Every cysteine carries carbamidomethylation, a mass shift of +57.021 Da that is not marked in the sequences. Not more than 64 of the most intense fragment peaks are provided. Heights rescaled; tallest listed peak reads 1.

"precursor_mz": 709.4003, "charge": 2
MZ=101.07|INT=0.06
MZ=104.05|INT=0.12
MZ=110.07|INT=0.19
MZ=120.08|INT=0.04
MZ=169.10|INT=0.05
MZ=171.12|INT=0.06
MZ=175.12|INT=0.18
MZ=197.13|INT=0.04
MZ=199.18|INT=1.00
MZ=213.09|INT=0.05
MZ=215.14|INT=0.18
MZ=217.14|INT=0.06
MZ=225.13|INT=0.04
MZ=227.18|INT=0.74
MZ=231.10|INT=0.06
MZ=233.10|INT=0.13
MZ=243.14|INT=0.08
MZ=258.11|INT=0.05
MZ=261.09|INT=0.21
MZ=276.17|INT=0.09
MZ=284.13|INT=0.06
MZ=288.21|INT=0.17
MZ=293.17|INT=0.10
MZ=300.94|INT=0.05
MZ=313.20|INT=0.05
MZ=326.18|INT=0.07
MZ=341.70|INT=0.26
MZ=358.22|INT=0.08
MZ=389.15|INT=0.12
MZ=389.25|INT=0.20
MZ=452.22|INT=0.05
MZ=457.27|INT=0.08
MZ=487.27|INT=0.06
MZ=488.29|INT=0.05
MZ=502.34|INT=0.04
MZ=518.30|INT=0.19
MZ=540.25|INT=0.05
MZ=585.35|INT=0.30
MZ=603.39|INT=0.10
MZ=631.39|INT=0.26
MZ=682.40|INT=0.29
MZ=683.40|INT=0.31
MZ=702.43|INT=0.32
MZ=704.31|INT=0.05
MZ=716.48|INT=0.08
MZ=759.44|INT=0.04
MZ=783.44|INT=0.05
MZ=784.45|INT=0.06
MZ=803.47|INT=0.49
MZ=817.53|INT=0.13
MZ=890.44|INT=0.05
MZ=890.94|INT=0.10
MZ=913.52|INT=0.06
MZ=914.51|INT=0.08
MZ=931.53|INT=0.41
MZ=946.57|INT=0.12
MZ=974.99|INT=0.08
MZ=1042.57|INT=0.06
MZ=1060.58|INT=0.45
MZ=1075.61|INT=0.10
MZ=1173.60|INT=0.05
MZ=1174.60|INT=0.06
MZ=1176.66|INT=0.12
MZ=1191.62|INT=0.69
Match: LIMEQTALELTR (prob. 99%)
Chemical formula: C61H108N16O20S | Theoretical neutral mass: 1416.7647 Da | Intensity explained: 64% | Bond coverage: 10 of 11 | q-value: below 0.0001 | Observed mass: 1416.786 Da | Stretches of unproven order: none
Explained peaks:
mz,ion
199.18,a2
227.18,b2
1191.62,y10
803.47,y7
1060.58,y9
931.53,y8
702.43,y6
631.39,y5
261.09,internal ME
389.25,y3
518.30,y4
215.14,internal LT
175.12,y1
233.10,internal ME-CO
104.05,imm M
389.15,internal MEQ
276.17,y2
914.51,y8-NH3
358.22,b3
457.27,y8-H2O^2
101.07,imm Q
1042.57,y9-H2O
913.52,y8-H2O
487.27,b4
1174.60,y10-NH3
258.11,internal EQ
197.13,internal LT-H2O
Probably co-isolated: ELTEETLTLTIR (2+), giving b2 243.14, y2 288.21, y4 502.34, y5 603.39, y6 716.48, y7 817.53, y8 946.57, y9 1075.61, y10 1176.66

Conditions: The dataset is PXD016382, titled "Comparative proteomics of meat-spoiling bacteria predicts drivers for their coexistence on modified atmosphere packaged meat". Recorded for this sample: material: bacterial cells; medium: meat simulation medium; time: exponential growth phase. Digestion enzyme: trypsin. Spectra were recorded on Q Exactive HF-X using HCD fragmentation.